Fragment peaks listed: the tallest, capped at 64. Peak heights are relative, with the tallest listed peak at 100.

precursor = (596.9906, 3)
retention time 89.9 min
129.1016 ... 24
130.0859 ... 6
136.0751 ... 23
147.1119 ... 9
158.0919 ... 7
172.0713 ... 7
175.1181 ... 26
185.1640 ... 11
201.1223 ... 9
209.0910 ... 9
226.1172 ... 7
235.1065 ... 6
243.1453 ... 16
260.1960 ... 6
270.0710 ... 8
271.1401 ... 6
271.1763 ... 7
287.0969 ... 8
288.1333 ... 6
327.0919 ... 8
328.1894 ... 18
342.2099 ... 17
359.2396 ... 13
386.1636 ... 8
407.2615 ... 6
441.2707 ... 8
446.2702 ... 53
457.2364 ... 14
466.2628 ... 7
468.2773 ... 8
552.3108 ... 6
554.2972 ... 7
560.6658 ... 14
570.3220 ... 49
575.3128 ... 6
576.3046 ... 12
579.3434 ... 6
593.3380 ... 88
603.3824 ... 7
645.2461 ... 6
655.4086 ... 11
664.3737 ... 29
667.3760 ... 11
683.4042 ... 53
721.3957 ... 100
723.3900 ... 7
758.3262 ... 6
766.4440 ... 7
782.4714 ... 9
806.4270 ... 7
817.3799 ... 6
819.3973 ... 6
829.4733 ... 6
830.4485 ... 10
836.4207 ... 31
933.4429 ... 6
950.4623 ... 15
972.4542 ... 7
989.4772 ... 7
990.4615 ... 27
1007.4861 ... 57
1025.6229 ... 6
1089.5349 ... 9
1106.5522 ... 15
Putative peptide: NKVDLIVGNDGAFSAIR
Conf.: secure, 99%
PTMs: none
Elemental formula: C78H129N23O25
Calculated monoisotopic mass: 1787.9530 Da
Precursor mass error: -1.7 ppm
Share of listed intensity explained: 71%
Protein's organism: Mytilus edulis
Observed mass: 1787.950 Da
Fragment assignments: y1 175.1181; y3 359.2396; y4 446.2702; y5 593.3380; y6 664.3737; y7 721.3957; y8 836.4207; y9 950.4623; y10 1007.4861; y11 1106.5522; b2 243.1453; b3 342.2099; b4 457.2364; b5 570.3220; b6 683.4042; b7 782.4714; y1-NH3 158.0919; y2-NH3 271.1763; y8-NH3 819.3973; y9-NH3 933.4429; y10-H2O 989.4772; y10-NH3 990.4615; y11-NH3 1089.5349; b2-NH3 226.1172; b5-H2O 552.3108; a6 655.4086; int GN 172.0713; int FS 235.1065; int VGN 271.1401; int GND 287.0969; int VGND 386.1636; int VDLI 441.2707

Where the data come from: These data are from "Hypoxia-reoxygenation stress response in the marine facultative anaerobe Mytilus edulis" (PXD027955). Derived from Mytilus edulis. The peptides result from digestion with trypsin. The instrument was Q Exactive.